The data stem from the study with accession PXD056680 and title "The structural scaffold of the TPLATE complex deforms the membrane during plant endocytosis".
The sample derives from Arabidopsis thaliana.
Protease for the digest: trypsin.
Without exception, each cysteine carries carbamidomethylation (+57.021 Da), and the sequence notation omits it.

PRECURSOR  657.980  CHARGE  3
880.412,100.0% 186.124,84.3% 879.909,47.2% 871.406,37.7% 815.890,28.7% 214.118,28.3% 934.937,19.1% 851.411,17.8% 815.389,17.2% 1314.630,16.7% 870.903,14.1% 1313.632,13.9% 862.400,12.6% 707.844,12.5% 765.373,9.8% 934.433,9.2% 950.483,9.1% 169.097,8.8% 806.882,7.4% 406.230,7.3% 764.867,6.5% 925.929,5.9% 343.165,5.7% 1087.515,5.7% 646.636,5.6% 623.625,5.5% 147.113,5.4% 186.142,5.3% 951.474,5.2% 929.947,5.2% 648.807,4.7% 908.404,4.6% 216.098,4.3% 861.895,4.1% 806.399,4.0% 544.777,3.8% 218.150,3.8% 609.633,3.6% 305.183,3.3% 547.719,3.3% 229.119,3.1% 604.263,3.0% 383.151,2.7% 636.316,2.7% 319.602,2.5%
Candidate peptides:
1. NVETNTPEHVSQTETSAK 0.99
Chemical formula: C80H130N24O34; Theoretical neutral mass: 1970.9181 Da; Explained intensity: 58%; Neutral mass: 1970.918 Da; Stretches of unproven order: N1-V2, P7-H9, S11-Q12, T13-E14
Peaks accounted for: 147.113 (y(1)), 218.150 (y(2)), 305.183 (y(3)), 406.230 (y(4)), 636.316 (y(6)), 851.411 (y(8)), 950.483 (y(9)), 1313.632 (y(12)), 707.844 (y(13)++), 764.867 (y(14)++), 815.389 (y(15)++), 879.909 (y(16)++), 214.118 (b(2)), 343.165 (b(3)), 648.807 (y(12)-NH3++), 806.882 (y(15)-NH3++), 870.903 (y(16)-H2O++), 186.124 (a(2)), 216.098 (int(TN)), 229.119 (int(VE)), 765.373 (y(14)++ isotope), 815.890 (y(15)++ isotope), 1314.630 (y(12) isotope)